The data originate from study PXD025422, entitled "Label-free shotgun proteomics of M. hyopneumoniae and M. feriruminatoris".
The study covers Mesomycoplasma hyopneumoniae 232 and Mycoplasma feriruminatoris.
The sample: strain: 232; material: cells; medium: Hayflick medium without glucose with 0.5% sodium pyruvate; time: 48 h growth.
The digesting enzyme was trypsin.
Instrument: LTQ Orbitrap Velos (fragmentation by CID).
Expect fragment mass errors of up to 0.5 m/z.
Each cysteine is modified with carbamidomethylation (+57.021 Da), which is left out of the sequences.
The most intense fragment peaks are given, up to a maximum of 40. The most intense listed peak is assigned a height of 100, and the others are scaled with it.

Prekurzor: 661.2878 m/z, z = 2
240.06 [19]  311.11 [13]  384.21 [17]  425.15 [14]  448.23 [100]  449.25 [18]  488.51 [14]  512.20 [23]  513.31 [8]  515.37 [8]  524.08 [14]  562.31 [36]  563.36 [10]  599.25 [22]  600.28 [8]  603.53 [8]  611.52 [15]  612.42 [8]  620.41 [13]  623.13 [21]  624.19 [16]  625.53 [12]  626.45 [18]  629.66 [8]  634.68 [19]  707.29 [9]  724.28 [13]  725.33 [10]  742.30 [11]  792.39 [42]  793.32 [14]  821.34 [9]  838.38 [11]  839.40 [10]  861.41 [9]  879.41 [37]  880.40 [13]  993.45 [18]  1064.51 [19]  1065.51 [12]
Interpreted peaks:
* 240.06 = b2-H2O
* 311.11 = b3-H2O
* 425.15 = b4-H2O
* 448.23 = y4
* 449.25 = y4 M+1
* 512.20 = b5-H2O
* 562.31 = y5
* 563.36 = y5 M+1
* 742.30 = b7-H2O
* 792.39 = y7
* 793.32 = y7 M+1
* 861.41 = y8-H2O
* 879.41 = y8
* 880.40 = y8 M+1
* 993.45 = y9
* 1064.51 = y10
* 1065.51 = y10 M+1
Sequence: EQANSETNPM[Oxidation]GK
Posterior probability: 99%
Modifications: oxidation on M10; Elemental formula: C51H84N16O23S; Calculated mass: 1320.5616 Da; Explained intensity: 58%; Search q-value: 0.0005; Protein's organism: Mesomycoplasma hyopneumoniae